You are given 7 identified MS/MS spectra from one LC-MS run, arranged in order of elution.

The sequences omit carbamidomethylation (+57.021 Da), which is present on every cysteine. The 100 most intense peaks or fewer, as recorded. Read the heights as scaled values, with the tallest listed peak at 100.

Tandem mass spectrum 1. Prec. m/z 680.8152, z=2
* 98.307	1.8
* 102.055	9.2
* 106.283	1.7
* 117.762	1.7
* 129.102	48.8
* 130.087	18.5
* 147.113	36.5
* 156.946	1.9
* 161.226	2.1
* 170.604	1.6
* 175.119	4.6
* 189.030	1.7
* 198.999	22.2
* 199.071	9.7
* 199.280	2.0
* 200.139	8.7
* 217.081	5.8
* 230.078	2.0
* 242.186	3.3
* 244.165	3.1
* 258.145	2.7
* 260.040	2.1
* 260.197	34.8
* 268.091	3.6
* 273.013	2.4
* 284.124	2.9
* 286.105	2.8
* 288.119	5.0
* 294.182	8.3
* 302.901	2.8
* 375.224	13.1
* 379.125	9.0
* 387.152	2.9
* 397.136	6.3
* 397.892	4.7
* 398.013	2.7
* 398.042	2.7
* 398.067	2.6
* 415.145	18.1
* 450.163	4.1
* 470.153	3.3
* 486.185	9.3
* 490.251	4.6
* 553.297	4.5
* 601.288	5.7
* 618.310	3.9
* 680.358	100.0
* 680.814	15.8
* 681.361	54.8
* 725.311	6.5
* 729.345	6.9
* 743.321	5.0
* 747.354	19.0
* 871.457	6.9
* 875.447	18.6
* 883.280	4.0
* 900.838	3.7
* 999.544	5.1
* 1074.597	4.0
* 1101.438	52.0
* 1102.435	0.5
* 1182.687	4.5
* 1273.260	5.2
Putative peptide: [Gln->pyro-Glu]-QSSEAKEQDDLK (0.99)
Precursor error: +0.3 ppm | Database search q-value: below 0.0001
Fragment matches:
147.113 → y1+
260.197 → y2+
375.224 → y3+
490.251 → y4+
618.310 → y5+
747.354 → y6+
875.447 → y7+
199.071 → b2+
286.105 → b3+
415.145 → b4+
486.185 → b5+
743.321 → b7+
1101.438 → b10+
129.102 → y1-H2O+
130.087 → y1-NH3+
242.186 → y2-H2O+
601.288 → y5-NH3+
729.345 → y6-H2O+
268.091 → b3-H2O+
397.136 → b4-H2O+
725.311 → b7-H2O+
387.152 → a4+
680.814 → p++
200.139 → internal AK
217.081 → internal SE
258.145 → internal KE
288.119 → internal SEA
102.055 → Imm-E
1102.435 → b10+ M+1

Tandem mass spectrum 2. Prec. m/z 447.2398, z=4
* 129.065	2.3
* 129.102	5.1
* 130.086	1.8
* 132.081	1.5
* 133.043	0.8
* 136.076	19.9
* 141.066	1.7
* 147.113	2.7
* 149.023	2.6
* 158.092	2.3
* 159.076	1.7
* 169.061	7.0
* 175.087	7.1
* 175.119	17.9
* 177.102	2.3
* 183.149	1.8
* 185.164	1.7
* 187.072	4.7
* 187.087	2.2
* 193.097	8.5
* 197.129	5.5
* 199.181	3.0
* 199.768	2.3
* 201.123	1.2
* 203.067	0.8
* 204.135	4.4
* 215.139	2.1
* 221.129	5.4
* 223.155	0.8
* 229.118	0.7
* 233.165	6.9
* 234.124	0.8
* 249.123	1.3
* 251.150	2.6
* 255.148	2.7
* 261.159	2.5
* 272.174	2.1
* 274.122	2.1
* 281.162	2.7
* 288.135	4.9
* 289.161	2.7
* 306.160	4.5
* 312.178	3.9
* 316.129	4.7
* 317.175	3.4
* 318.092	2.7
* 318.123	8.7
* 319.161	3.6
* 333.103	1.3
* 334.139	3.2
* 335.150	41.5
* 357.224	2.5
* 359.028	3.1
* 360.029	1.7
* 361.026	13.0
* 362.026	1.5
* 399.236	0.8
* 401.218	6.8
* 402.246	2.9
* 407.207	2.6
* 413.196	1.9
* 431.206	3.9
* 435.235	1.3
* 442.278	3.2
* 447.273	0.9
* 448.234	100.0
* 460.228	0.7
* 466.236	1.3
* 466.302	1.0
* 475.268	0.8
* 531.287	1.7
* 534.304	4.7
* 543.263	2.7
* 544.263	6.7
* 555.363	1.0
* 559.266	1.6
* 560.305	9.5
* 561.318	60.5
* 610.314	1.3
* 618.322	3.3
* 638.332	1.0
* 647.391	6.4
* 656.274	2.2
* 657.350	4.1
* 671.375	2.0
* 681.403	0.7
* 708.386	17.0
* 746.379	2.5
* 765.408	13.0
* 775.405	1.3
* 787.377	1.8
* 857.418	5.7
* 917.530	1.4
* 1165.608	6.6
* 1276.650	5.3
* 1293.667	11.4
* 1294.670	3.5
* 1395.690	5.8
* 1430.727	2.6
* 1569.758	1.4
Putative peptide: EILHQSFRPEFLNR (0.90)
Precursor error: -1.2 ppm | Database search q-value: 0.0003
Fragment matches:
175.119 → y1+
289.161 → y2+
402.246 → y3+
775.405 → y6+
1165.608 → y9+
1293.667 → y10+
1430.727 → y11+
158.092 → y1-NH3+
1276.650 → y10-NH3+
638.332 → y10-H2O++
475.268 → b4-H2O+
610.314 → b10-H2O++
215.139 → a2+
1294.670 → y10+ M+1
Likely co-fragmented peptide: EGFLLCR/2 at m/z 447.73, with b2+ 187.072, b3+ 334.139, y2+ 335.150, y3+ 448.234, b5+ 560.305, y4+ 561.318, y5+ 708.386, y6+ 765.408

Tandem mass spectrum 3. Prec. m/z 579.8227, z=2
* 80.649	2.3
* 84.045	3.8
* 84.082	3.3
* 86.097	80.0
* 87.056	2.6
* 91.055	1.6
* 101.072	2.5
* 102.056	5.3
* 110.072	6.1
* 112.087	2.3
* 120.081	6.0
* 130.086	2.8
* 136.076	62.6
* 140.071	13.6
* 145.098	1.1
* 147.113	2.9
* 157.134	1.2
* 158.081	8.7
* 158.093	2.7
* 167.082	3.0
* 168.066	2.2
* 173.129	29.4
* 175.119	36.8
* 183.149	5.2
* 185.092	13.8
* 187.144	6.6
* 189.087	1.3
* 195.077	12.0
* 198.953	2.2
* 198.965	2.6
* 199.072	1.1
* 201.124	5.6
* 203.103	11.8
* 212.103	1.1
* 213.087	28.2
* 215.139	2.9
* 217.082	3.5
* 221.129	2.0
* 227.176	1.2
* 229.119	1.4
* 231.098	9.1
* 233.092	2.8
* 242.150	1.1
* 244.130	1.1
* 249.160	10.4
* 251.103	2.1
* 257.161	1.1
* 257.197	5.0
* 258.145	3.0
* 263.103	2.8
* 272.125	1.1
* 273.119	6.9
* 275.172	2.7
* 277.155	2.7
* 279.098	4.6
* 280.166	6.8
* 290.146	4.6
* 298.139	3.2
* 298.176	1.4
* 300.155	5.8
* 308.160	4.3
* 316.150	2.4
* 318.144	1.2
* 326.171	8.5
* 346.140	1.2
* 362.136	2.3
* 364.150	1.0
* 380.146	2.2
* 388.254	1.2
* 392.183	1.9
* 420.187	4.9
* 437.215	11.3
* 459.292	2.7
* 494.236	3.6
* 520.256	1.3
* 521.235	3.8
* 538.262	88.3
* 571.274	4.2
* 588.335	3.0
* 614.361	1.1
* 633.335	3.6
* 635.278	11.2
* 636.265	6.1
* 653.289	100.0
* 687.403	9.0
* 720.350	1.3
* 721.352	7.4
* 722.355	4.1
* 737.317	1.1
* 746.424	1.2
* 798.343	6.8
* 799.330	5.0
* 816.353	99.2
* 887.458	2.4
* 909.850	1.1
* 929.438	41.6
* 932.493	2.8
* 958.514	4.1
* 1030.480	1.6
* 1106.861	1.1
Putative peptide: SLDGVVEAIQK (0.99)
Precursor error: +1.4 ppm | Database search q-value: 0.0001
Fragment matches:
147.113 → y1+
275.172 → y2+
388.254 → y3+
459.292 → y4+
588.335 → y5+
687.403 → y6+
958.514 → y9+
201.124 → b2+
316.150 → b3+
130.086 → y1-NH3+
257.161 → y2-H2O+
258.145 → y2-NH3+
298.139 → b3-H2O+
173.129 → a2+
84.045 → Imm-E-H2O
84.082 → Imm-K-NH3
86.097 → Imm-L/I
101.072 → Imm-Q
102.056 → Imm-E

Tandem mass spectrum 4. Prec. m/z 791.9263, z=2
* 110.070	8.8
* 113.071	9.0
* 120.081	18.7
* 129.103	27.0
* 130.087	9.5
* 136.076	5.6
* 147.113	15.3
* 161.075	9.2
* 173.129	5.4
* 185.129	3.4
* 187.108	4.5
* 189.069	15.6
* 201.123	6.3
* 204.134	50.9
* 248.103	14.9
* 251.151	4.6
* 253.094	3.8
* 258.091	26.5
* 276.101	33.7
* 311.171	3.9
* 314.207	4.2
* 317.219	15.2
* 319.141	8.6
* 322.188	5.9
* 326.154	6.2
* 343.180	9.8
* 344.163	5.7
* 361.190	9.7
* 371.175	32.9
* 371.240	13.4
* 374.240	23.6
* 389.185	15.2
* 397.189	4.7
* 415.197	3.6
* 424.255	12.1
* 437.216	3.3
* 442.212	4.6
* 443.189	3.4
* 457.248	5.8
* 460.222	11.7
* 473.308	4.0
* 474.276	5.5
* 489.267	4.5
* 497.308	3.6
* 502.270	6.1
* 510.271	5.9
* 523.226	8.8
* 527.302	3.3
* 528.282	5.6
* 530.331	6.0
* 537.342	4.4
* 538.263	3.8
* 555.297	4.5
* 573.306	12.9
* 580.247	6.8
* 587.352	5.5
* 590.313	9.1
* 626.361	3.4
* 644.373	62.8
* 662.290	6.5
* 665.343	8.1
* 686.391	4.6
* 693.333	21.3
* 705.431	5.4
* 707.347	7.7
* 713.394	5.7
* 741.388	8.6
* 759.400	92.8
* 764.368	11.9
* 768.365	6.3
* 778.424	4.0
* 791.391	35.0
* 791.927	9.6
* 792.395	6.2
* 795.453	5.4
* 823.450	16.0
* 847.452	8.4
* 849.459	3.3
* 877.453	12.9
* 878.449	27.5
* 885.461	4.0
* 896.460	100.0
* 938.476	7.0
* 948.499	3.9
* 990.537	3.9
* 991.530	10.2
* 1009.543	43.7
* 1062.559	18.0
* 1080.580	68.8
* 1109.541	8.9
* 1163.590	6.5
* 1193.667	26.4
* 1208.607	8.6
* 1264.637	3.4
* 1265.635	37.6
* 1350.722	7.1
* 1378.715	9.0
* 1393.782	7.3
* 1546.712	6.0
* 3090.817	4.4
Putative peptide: GMSLVALH[Oxidation]NGGGVGIGK (0.99)
Precursor error: +5.3 ppm
Fragment matches:
147.113 → y1+
204.134 → y2+
317.219 → y3+
374.240 → y4+
473.308 → y5+
530.331 → y6+
587.352 → y7+
644.373 → y8+
189.069 → b2+
276.101 → b3+
389.185 → b4+
129.103 → y1-H2O+
130.087 → y1-NH3+
187.108 → y2-NH3+
741.388 → y9-NH3+
258.091 → b3-H2O+
371.175 → b4-H2O+
161.075 → a2+
248.103 → a3+
361.190 → a4+
791.927 → p++
110.070 → Imm-H

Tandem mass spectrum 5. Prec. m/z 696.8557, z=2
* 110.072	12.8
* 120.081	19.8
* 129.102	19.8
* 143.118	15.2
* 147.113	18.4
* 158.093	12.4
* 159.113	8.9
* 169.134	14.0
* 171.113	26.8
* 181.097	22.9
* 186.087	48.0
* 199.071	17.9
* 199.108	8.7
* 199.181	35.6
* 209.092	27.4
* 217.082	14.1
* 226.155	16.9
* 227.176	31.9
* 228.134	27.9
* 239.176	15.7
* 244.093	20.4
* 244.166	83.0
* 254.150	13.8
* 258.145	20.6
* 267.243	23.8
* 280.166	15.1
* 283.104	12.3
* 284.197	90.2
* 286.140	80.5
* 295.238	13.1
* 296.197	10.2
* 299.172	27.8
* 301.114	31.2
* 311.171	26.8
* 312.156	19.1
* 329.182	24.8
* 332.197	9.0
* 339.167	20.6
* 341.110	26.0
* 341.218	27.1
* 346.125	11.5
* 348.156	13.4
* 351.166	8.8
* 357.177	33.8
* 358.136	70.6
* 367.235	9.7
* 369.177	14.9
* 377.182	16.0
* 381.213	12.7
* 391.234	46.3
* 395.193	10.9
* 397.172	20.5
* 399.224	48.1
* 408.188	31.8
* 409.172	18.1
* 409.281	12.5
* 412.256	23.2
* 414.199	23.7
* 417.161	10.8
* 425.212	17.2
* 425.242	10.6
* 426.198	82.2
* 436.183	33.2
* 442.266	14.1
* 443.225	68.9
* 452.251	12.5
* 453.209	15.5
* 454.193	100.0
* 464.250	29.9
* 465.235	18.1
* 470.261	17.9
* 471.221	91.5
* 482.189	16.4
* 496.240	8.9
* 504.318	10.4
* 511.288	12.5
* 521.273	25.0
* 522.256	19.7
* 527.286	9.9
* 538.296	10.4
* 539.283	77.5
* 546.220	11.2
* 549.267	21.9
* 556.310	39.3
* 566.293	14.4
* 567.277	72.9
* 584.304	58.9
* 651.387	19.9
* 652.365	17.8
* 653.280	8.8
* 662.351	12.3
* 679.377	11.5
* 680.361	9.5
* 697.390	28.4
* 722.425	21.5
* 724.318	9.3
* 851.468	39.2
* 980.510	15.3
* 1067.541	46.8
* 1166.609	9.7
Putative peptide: EPVSEEAFLFPK (0.99)
Precursor error: -0.3 ppm | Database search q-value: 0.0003
Fragment matches:
147.113 → y1+
244.166 → y2+
391.234 → y3+
504.318 → y4+
651.387 → y5+
722.425 → y6+
851.468 → y7+
980.510 → y8+
1067.541 → y9+
1166.609 → y10+
129.102 → y1-H2O+
226.155 → y2-H2O+
209.092 → b2-H2O+
395.193 → b4-H2O+
653.280 → b6-H2O+
724.318 → b7-H2O+
199.108 → a2+
120.081 → Imm-F

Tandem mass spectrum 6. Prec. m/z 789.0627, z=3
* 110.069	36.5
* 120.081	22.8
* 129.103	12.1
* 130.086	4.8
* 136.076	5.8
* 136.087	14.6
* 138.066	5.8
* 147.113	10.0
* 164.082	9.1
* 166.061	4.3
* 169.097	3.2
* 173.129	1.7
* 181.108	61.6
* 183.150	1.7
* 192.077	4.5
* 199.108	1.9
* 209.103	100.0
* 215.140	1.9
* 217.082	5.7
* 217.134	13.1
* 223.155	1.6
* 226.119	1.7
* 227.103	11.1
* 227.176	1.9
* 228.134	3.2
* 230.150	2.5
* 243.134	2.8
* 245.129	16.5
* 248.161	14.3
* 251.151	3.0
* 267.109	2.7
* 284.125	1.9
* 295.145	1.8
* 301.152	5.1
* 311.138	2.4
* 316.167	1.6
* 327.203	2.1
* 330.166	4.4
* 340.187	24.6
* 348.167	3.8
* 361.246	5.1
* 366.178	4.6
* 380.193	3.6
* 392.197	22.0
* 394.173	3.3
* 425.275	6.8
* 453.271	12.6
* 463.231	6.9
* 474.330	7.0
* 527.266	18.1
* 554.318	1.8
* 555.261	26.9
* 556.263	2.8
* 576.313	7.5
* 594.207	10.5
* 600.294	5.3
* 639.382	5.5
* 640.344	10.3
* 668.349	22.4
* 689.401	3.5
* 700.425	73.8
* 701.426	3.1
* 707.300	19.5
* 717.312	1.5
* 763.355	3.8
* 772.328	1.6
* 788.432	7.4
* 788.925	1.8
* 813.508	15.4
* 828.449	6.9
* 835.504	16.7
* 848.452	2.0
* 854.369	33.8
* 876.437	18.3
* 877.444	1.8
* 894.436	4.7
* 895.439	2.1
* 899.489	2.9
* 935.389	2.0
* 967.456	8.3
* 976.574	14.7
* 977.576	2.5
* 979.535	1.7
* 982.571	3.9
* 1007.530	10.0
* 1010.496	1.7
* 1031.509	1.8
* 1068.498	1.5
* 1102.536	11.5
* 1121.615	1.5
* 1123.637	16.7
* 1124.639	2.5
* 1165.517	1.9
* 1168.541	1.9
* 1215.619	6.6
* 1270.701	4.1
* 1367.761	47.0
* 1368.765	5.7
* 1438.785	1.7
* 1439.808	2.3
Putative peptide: HLDPDEFLESEAFPVHEILK (0.99)
Precursor error: +1.1 ppm | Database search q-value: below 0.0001
Fragment matches:
147.113 → y1+
639.382 → y5+
835.504 → y7+
982.571 → y8+
251.151 → b2+
366.178 → b3+
463.231 → b4+
707.300 → b6+
854.369 → b7+
967.456 → b8+
129.103 → y1-H2O+
130.086 → y1-NH3+
348.167 → b3-H2O+
1165.517 → b10-H2O+
223.155 → a2+
110.069 → Imm-H
120.081 → Imm-F
Likely co-fragmented peptide: HAPFFYLPELITK/2 at m/z 788.43, with b2+ 209.103, y2+ 248.161, y3+ 361.246, y4+ 474.330, b5+ 600.294, y6+ 700.425, b6+ 763.355, y7+ 813.508, b7+ 876.437, y8+ 976.574, b9+ 1102.536, y9+ 1123.637, b10+ 1215.619, y11+ 1367.761

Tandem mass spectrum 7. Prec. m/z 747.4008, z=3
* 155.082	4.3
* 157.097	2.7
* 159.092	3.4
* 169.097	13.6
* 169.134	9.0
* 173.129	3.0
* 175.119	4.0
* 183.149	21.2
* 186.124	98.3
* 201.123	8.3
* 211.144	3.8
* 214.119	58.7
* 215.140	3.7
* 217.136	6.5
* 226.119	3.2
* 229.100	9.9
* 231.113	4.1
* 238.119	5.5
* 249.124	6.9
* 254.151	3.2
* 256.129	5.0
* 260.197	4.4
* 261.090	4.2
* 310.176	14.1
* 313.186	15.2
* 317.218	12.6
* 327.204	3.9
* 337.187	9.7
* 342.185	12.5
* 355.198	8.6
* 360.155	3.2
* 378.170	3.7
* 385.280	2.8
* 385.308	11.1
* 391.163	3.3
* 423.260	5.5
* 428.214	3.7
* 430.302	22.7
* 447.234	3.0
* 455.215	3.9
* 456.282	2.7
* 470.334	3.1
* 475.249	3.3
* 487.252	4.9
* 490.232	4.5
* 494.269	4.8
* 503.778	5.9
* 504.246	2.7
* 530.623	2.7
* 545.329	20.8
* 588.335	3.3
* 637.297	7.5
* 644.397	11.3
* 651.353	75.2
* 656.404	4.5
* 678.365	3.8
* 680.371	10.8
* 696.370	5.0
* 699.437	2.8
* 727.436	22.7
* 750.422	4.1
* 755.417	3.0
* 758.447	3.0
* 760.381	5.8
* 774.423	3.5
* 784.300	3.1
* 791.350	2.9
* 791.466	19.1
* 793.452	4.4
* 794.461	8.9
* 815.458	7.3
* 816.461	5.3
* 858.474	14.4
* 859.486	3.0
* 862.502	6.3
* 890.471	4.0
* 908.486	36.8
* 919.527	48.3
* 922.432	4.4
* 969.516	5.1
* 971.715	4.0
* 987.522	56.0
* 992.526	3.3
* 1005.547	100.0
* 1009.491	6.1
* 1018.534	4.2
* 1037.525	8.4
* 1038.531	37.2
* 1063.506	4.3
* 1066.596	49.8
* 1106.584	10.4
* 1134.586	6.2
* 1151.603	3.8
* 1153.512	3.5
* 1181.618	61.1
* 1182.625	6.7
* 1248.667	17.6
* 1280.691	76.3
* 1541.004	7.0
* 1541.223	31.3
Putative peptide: KDLVSLAMEFTPGTVPMIYK (0.90)
Precursor error: +7.7 ppm | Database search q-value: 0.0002
Fragment matches:
310.176 → y2+
423.260 → y3+
651.353 → y5+
750.422 → y6+
908.486 → y8+
1005.547 → y9+
1106.584 → y10+
456.282 → b4+
656.404 → b6+
727.436 → b7+
858.474 → b8+
987.522 → b9+
494.269 → b9++
1134.586 → b10+
890.471 → y8-H2O+
226.119 → b2-H2O+
969.516 → b9-H2O+
1038.531 → b19-H2O++
699.437 → a7+
238.119 → internal TPG-H2O
256.129 → internal TPG
342.185 → internal PMI
355.198 → internal PGTV
Likely co-fragmented peptide: NVVDFGAFVDLGIK/2 at m/z 747.40, with b2+ 214.119, y2+ 260.197, b3+ 313.186, y3+ 317.218, b4+ 428.214, y4+ 430.302, y5+ 545.329, y6+ 644.397, y7+ 791.466, y8+ 862.502, y9+ 919.527, y10+ 1066.596, y11+ 1181.618, y12+ 1280.691

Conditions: Conditions of this sample: organism: Treponema phagedenis; material: cell pellet. Protein digestion was performed with trypsin. Run on Q Exactive.